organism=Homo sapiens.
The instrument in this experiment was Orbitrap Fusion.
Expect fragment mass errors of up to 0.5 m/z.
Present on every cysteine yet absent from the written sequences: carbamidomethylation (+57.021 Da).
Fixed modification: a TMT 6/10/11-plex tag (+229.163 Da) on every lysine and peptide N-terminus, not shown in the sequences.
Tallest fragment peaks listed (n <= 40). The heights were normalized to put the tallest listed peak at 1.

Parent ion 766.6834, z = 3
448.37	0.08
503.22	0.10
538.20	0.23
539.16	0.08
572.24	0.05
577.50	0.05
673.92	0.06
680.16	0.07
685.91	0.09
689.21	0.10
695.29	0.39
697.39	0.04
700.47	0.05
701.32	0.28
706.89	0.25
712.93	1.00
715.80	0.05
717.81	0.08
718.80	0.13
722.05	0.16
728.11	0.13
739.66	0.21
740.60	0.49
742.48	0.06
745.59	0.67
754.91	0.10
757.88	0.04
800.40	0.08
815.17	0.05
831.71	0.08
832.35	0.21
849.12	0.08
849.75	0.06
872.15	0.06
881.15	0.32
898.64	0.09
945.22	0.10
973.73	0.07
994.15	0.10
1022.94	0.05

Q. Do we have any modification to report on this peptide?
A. Yes, list phosphorylation on S4 and oxidation on M7.

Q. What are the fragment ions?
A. 538.20 y5, 448.37 y6(2+), 577.50 y8(2+), 815.17 y12(2+), 898.64 y13(2+), 503.22 b3, 881.15 b11(2+), 994.15 b13(2+), 849.75 y13-H3PO4(2+), 572.24 b4-H3PO4, 700.47 b5-H3PO4, 832.35 b11-H3PO4(2+), 945.22 b13-H3PO4(2+), 973.73 b14-H3PO4(2+), 695.29 b15-H3PO4(3+), 539.16 y5 M+1

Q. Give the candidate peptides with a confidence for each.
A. GTDS[+79.9663]QAM[+15.9949]EEEKPEGHV
Probability: 0.95
Competing matches: GT[+79.9663]DSQAM[+15.9949]EEEKPEGHV, 0.05

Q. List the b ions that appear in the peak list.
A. b3, b11 and b13.